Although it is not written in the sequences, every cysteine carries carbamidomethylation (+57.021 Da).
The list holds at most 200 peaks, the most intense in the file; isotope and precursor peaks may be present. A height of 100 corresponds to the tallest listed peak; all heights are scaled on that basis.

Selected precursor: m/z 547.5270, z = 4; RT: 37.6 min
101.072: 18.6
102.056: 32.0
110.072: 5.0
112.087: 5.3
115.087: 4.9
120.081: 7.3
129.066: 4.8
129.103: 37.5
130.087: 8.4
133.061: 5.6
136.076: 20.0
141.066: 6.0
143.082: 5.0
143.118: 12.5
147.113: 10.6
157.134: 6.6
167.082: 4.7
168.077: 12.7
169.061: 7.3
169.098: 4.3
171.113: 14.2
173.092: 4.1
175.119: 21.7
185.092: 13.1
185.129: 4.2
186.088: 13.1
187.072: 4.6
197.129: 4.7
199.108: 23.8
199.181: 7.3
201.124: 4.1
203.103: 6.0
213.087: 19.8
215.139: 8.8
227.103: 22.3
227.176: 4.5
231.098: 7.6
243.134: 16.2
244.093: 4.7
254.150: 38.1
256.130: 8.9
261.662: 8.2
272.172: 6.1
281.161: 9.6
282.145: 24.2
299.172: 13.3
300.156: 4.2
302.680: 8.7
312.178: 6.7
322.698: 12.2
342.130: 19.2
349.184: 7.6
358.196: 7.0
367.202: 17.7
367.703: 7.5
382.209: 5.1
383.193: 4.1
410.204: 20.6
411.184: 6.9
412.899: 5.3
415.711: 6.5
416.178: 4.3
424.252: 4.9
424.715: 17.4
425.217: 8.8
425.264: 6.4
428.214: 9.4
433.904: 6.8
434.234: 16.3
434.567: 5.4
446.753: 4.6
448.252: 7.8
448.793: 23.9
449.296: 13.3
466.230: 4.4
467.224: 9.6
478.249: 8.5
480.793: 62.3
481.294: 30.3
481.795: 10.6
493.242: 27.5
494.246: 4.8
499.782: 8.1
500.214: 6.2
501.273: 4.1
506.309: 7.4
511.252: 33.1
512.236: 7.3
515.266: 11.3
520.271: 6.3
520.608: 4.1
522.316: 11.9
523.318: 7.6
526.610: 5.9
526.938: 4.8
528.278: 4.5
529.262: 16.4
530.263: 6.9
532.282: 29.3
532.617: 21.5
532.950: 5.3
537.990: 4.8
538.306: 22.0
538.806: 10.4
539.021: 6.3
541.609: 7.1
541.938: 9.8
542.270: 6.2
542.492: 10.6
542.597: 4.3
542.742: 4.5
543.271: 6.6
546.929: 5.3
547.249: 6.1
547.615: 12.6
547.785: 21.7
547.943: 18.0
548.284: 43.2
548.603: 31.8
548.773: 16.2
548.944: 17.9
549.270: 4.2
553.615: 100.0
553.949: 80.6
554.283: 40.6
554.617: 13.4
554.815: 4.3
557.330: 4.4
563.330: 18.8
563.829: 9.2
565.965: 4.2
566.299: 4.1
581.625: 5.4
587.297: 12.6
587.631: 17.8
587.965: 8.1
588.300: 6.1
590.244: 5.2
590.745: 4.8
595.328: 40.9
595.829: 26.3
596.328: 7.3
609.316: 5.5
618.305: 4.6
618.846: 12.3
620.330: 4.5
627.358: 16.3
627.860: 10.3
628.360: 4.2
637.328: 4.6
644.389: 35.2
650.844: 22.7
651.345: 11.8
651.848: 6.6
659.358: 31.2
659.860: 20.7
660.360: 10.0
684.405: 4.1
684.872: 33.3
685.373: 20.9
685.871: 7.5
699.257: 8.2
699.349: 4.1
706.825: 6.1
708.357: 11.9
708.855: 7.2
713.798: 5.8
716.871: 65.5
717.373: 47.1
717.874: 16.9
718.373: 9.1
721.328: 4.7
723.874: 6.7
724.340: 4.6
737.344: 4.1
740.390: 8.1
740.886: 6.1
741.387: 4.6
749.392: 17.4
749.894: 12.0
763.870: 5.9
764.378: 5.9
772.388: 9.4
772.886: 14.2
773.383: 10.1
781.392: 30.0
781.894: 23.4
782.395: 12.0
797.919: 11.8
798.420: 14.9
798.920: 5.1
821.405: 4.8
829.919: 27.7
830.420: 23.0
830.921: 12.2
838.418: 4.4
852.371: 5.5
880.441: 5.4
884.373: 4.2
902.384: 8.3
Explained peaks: a1 at 101.072 | imm. E at 102.056 | imm. R-NH3 at 112.087 | int. GI-CO at 143.118 | b2-H2O at 168.077 | b2-NH3 at 169.061 | int. GI at 171.113 | y1 at 175.119 | b2 at 186.088 | int. TP at 199.108 | int. ET-CO at 203.103 | int. ET-H2O at 213.087 | int. IE-CO at 215.139 | int. PE at 227.103 | int. ET at 231.098 | int. IE at 243.134 | int. DQ at 244.093 | b3-H2O at 281.161 | b3-NH3 at 282.145 | b3 at 299.172 | int. GIE at 300.156 | int. PED at 342.130 | b4-H2O at 410.204 | b4-NH3 at 411.184 | y6^2+ at 424.252 | b4 at 428.214 | y7-CH4SO^2+ at 448.793 | y7-CH4SO^2+ M+1 at 449.296 | y11^3+ at 478.249 | y7^2+ at 480.793 | y7^2+ M+1 at 481.294 | y7^2+ M+2 at 481.795 | y8-CH4SO^2+ at 506.309 | b5-H2O at 511.252 | b5-NH3 at 512.236 | b5 at 529.262 | b5 M+1 at 530.263 | y8^2+ at 538.306 | y8^2+ M+1 at 538.806 | p-NH3^4+ at 543.271 | y13^3+ at 553.615 | y13^3+ M+1 at 553.949 | y13^3+ M+2 at 554.283 | y13^3+ M+3 at 554.617 | y9-CH4SO^2+ at 563.330 | y9-CH4SO^2+ M+1 at 563.829 | y14^3+ at 587.297 | y14^3+ M+1 at 587.631 | y14^3+ M+2 at 587.965 | y14^3+ M+3 at 588.300 | y9^2+ at 595.328 | y9^2+ M+1 at 595.829 | y9^2+ M+2 at 596.328 | y10-CH4SO^2+ at 627.358 | y10-CH4SO^2+ M+1 at 627.860 | y10-CH4SO^2+ M+2 at 628.360 | y10-NH3^2+ at 650.844 | y10-NH3^2+ M+1 at 651.345 | y10-NH3^2+ M+2 at 651.848 | y10^2+ at 659.358 | y10^2+ M+1 at 659.860 | y10^2+ M+2 at 660.360 | y11-CH4SO^2+ at 684.872 | y11-CH4SO^2+ M+1 at 685.373 | y11-CH4SO^2+ M+2 at 685.871 | int. PEDQND at 699.257 | y11-NH3^2+ at 708.357 | y11-NH3^2+ M+1 at 708.855 | y11^2+ at 716.871 | y11^2+ M+1 at 717.373 | y11^2+ M+2 at 717.874 | y11^2+ M+3 at 718.373 | b7-H2O at 737.344 | y12-CH4SO^2+ at 749.392 | y12-CH4SO^2+ M+1 at 749.894 | y12-H2O^2+ at 772.388 | y12-NH3^2+ at 772.886 | y12-NH3^2+ M+1 at 773.383 | y12^2+ at 781.392 | y12^2+ M+1 at 781.894 | y12^2+ M+2 at 782.395 | y13-CH4SO^2+ at 797.919 | y13-CH4SO^2+ M+1 at 798.420 | y13-CH4SO^2+ M+2 at 798.920 | y13-NH3^2+ at 821.405 | y13^2+ at 829.919 | y13^2+ M+1 at 830.420 | y13^2+ M+2 at 830.921 | b8-H2O at 852.371 | y14^2+ at 880.441
Ranked matches: {"QGIETPEDQNDLRKM[+15.9949]QLR": "99%"}
Theoretical neutral mass: 2186.0750 Da; Error: +1.8 ppm; Matched intensity: 62%; From protein: Splicing factor 1 (SF1, Q15637)

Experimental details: Origin (species): Homo sapiens. Conditions of this sample: strain: K562; material: nuclear fraction; extract: total protein; method: nanoLC-MS/MS Q Exactive Plus, data-dependent. The protease here was trypsin. Fragmentation type: HCD.